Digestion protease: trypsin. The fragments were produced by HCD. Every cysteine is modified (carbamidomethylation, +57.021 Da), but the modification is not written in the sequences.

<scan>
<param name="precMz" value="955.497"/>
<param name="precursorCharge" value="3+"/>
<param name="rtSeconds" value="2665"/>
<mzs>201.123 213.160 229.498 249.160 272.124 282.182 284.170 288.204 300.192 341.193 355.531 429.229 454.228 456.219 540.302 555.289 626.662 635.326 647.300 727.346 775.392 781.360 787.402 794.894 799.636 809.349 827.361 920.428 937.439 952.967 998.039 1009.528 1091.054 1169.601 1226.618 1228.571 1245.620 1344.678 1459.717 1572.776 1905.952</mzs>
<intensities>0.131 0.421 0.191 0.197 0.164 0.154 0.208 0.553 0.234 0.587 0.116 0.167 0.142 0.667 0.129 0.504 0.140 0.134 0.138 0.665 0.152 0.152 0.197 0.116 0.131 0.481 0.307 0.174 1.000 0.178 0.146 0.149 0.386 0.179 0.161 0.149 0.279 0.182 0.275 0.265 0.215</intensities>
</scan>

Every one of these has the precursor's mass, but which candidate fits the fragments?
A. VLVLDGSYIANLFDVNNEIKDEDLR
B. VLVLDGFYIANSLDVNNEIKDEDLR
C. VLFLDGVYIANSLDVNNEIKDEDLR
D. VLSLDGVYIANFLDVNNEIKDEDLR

VLSLDGVYIANFLDVNNEIKDEDLR, option D.

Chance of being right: 99%
Matched peaks:
m/z 288.204: y2
m/z 213.160: b2
m/z 1091.054: y18²⁺
m/z 1245.620: y10
m/z 1459.717: y12
m/z 1572.776: y13
m/z 300.192: b3
m/z 1344.678: y11
m/z 952.967: y16²⁺
m/z 272.124: internal DGV
m/z 1226.618: y21²⁺
m/z 282.182: b3-H2O
m/z 775.392: y6
m/z 1009.528: y17²⁺
m/z 1228.571: y10-NH3
m/z 647.300: y5